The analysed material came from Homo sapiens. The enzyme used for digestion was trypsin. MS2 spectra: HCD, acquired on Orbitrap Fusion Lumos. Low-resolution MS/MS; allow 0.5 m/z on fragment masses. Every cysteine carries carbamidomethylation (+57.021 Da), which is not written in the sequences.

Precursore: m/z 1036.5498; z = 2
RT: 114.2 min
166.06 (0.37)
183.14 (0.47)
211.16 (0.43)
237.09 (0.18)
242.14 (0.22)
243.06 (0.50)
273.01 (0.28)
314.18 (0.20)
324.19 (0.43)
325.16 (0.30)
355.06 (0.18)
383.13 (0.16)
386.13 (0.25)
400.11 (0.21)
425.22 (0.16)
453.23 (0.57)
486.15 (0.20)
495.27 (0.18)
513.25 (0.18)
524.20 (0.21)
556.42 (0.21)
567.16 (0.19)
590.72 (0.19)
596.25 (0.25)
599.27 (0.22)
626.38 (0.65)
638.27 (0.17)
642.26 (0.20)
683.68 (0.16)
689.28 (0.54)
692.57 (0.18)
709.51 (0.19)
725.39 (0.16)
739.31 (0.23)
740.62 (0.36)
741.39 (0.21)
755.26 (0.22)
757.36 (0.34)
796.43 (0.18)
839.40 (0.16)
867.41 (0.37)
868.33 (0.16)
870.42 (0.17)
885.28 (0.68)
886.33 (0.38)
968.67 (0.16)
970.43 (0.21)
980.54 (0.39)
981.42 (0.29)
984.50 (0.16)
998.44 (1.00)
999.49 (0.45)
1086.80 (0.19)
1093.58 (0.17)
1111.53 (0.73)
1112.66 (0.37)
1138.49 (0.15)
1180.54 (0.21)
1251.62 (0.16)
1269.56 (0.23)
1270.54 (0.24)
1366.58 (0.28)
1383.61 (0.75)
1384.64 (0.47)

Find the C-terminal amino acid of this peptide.
It is phenylalanine (F).

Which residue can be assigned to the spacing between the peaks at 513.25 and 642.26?
The gap comes to 129.01. The residue that fits is glutamate (E), residue mass 129.04.

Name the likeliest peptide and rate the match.
IQGTLEDQIISANPLLEAF (0.98)

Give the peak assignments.
y(1) at 166.06 | y(2) at 237.09 | b(2) at 242.14 | b(4)-NH3 at 383.13 | b(4) at 400.11 | b(5)-H2O at 495.27 | b(5) at 513.25 | b(6) at 642.26 | y(6) at 689.28 | b(7)-H2O at 739.31 | b(7) at 757.36 | b(8)-H2O at 867.41 | b(8) at 885.28 | b(8) isotope at 886.33 | a(9) at 970.43 | b(9)-H2O at 980.54 | b(9) at 998.44 | b(9) isotope at 999.49 | b(10)-H2O at 1093.58 | b(10) at 1111.53 | b(10) isotope at 1112.66 | b(11)-H2O at 1180.54 | b(12)-H2O at 1251.62 | b(12) at 1269.56 | b(13)-NH3 at 1366.58 | b(13) at 1383.61 | b(13) isotope at 1384.64

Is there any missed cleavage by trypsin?
No, none.

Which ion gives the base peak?
m/z 998.44 = b(9); the first 9 residues (IQGTLEDQI), charge 1+.

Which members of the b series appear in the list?
b2, b4, b5, b6, b7, b8, b9, b10, b12 and b13.

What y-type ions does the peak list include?
y1, y2 and y6.